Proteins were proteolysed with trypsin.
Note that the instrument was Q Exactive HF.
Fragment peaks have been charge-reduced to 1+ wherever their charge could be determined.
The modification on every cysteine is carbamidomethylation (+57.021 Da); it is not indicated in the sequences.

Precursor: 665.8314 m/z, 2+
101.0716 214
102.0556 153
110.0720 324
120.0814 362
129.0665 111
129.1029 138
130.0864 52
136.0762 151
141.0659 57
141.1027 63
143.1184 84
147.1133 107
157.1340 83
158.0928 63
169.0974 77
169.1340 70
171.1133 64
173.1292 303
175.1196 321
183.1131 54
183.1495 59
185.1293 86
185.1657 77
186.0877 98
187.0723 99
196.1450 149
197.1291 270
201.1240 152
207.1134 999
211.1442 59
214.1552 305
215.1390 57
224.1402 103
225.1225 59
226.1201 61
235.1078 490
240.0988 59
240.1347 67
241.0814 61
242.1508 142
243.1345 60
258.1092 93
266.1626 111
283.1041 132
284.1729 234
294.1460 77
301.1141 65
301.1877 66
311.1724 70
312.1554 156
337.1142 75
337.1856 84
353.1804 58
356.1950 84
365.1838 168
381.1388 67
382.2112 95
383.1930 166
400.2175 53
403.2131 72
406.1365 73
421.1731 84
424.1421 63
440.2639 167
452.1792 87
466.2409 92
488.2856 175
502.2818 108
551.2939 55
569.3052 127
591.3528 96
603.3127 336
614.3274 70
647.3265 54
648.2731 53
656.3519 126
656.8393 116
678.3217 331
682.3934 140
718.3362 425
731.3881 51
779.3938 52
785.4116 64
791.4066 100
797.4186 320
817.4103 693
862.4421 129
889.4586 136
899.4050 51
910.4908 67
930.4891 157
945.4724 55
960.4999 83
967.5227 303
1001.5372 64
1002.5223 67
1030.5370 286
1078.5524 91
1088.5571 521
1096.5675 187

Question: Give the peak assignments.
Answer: 147.1133 is y_1 +K, 284.1729 is y_2 +H, 440.2639 is y_4 +GV, 569.3052 is y_5 +E, 682.3934 is y_6 +I, 797.4186 is y_7 +D, 967.5227 is y_9 +GI, 1096.5675 is y_10 +E, 235.1078 is b_2 +SF, 421.1731 is b_4 +EG, 129.1029 is y_1-H2O, 130.0864 is y_1-NH3, 266.1626 is y_2-H2O, 551.2939 is y_5-H2O, 1078.5524 is y_10-H2O, 207.1134 is a_2, 656.8393 is precursor-H2O²⁺, 102.0556 is imm(E), 110.0720 is imm(H), 120.0814 is imm(F)

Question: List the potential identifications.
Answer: SFEGIDIEGVHK (90%)

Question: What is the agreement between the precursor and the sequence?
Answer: Calculated m/z: 665.8355; error: -6.2 ppm.

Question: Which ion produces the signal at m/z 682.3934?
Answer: At m/z 682.3934 the ion is y_6, which denotes the last 6 residues (IEGVHK), charge 1+.

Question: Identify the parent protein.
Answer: Dihydrolipoyl dehydrogenase (pdhD, A0ABY3Z8M6), residues 78 to 89.